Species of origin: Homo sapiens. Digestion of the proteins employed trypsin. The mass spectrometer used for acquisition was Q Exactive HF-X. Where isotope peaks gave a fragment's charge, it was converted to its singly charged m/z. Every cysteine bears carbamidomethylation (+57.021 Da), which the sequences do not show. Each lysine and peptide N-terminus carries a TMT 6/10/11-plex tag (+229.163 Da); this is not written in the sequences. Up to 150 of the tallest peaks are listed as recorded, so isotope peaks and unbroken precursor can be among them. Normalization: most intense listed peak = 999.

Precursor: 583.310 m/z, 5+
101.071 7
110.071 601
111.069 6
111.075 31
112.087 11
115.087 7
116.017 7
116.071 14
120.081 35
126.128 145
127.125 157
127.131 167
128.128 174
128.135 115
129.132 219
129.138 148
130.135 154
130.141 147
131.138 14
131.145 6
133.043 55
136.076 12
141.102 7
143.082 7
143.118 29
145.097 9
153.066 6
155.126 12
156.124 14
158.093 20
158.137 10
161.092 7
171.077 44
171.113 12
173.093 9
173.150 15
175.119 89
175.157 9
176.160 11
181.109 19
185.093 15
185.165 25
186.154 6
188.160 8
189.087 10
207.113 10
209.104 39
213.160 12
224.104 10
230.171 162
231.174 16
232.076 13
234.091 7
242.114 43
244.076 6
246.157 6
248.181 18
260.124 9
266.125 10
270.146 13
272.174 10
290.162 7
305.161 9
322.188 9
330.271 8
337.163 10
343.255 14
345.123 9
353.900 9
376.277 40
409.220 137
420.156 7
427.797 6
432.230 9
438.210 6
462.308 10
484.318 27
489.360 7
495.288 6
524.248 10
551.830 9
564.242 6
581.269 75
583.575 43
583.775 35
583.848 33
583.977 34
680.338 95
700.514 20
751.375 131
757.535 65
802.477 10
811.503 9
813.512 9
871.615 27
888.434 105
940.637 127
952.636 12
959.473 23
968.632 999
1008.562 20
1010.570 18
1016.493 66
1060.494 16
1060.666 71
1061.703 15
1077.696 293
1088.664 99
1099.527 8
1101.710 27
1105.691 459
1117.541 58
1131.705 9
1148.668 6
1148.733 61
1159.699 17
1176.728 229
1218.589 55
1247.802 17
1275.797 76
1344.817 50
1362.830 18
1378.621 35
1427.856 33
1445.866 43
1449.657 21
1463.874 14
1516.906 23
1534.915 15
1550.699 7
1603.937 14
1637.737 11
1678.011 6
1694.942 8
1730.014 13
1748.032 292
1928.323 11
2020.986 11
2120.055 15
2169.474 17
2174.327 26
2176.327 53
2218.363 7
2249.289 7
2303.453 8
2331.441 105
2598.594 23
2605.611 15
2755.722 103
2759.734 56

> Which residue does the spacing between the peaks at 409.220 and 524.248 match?
Gap: 115.028 | Match: aspartate (D) | Residue mass: 115.027

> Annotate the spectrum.
- y1 +R, 175.12
- y2 +F, 322.19
- y3 +S, 409.22
- y4 +D, 524.25
- y5 +G, 581.27
- y6 +V, 680.34
- y7 +A, 751.38
- y8 +H, 888.43
- y9 +A, 959.47
- y10 +G, 1016.49
- y11 +T, 1117.54
- y12 +T, 1218.59
- y13 +C, 1378.62
- y14 +A, 1449.66
- y15 +T, 1550.70
- y16 +S, 1637.74
- b1 +L, 343.26
- b2 +K, 700.51
- b3 +G, 757.54
- b4^2 +P, 427.80
- b5 +N, 968.63
- b6 +H, 1105.69
- b7 +A, 1176.73
- b8 +V, 1275.80
- b9 +S, 1362.83
- b10 +T, 1463.87
- b11 +A, 1534.92
- b12 +C, 1694.94
- y1-NH3, 158.09
- y2-NH3, 305.16
- y5-NH3, 564.24
- y11-H2O, 1099.53
- b6-NH3, 1088.66
- b7-NH3, 1159.70
- b9-H2O, 1344.82
- b10-H2O, 1445.87
- b11-H2O, 1516.91
- a5, 940.64
- a6, 1077.70
- a7, 1148.73
- a8, 1247.80
- AV-CO internal, 143.12
- TA-CO internal, 145.10
- ST-CO internal, 161.09
- ST-H2O internal, 171.08
- AV internal, 171.11
- TA internal, 173.09
- HA-CO internal, 181.11
- ST internal, 189.09
- HA internal, 209.10
- AC internal, 232.08
- STA-H2O internal, 242.11
- STA internal, 260.12
- GAH internal, 266.13
- GAHA internal, 337.16
- STAC internal, 420.16
- immonium H, 110.07
- immonium R-NH3, 112.09
- immonium F, 120.08
- immonium C(cam), 133.04
- tag ion, 230.17
- reporter ion, 126.13
- reporter ion, 127.13
- reporter ion, 127.13
- reporter ion, 128.13
- reporter ion, 128.14
- reporter ion, 129.13
- reporter ion, 129.14
- reporter ion, 130.14
- reporter ion, 130.14
- reporter ion, 131.14
- reporter ion, 131.15
- immonium H 13C, 111.08
- tag ion 13C, 231.17

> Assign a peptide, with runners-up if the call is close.
1. LKGPNHAVSTACTTGAHAVGDSFR (very strong, 99%)

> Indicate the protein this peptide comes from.
3-oxoacyl-[acyl-carrier-protein] synthase, mitochondrial (OXSM, Q9NWU1), residues 198 to 221.

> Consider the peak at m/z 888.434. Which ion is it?
Ion: y8. m/z: 888.434. Corresponds to the last 8 residues (HAVGDSFR), charge 1+.